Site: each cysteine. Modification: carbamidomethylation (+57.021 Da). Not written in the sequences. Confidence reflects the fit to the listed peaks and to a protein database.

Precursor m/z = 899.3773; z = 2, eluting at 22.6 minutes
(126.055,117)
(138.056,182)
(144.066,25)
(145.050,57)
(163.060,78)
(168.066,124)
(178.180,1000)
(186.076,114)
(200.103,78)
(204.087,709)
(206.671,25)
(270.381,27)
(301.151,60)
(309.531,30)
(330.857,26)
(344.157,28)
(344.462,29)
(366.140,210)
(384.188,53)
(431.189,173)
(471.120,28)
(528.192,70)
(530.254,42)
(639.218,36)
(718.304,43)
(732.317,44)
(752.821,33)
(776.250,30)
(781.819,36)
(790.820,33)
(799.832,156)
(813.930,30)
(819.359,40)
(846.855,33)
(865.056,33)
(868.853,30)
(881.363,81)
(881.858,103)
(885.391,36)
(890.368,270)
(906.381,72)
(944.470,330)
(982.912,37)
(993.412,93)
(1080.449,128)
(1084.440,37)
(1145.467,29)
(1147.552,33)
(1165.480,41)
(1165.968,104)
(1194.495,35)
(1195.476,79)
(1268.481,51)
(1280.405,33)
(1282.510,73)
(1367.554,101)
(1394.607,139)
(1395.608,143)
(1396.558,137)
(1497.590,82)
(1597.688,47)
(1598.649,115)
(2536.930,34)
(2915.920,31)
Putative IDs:
#1 AQTTNSN[Deamidated]SSSSSDVSTHS: 98%
Molecular formula: C67H108N22O36
Error: +5.8 ppm
Share of listed intensity explained: 31%
Order taken from the database: A1-Q2, S12-D13, T16-H17
Interpreted peaks:
- 200.103: b2
- 301.151: b3
- 344.157: y3
- 384.188: b4-H2O
- 431.189: y4
- 530.254: y5
- 718.304: b7
- 732.317: y7
- 790.820: y16-H2O^2+
- 799.832: y16^2+
- 819.359: y8
- 846.855: b17^2+
- 890.368: prec-H2O^2+
- 906.381: y9
- 993.412: y10
- 1080.449: y11
- 1195.476: y12
- 1268.481: b13
- 1282.510: y13
- 1367.554: b14
- 1396.558: y14
- 1497.590: y15
- 1598.649: y16

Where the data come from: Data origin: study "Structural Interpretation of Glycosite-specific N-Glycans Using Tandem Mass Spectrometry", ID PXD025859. Sample details: organism: Mus musculus; material: brain; treatment: fucosidase. Digest: trypsin. Data were collected with HCD fragmentation on Orbitrap Fusion Lumos.